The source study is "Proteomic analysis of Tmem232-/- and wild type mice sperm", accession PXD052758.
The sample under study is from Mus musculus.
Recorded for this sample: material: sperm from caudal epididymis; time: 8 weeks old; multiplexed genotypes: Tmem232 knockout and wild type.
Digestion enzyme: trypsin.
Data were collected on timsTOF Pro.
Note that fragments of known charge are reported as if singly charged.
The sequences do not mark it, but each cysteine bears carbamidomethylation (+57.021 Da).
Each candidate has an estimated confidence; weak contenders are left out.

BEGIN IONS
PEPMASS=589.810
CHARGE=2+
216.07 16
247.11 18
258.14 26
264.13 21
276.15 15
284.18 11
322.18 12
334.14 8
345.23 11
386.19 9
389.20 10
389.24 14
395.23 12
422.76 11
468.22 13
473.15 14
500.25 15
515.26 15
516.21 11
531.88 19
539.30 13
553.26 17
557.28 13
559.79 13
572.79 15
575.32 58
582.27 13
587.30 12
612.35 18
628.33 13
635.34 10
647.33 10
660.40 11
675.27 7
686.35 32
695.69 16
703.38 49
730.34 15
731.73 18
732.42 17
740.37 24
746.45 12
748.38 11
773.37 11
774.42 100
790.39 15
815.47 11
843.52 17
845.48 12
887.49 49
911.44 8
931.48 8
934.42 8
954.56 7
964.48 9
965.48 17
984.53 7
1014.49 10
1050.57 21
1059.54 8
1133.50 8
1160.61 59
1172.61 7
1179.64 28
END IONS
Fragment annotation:
mz,ion
258.14,y2-H2O
264.13,a2
276.15,y2
386.19,internal AQW
389.24,y3
575.32,y4
686.35,y5-NH3
703.38,y5
773.37,b6-NH3
774.42,y6
790.39,b6
887.49,y7
1014.49,b8-H2O
1050.57,y8
Top hit: QYLAQWLEK 0.99
Explained intensity: 39%
Bonds covered: 7 of 8
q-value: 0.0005
Source protein: Signal transducer and activator of transcription 1 (Stat1, P42225)
Observed mass: 1177.605 Da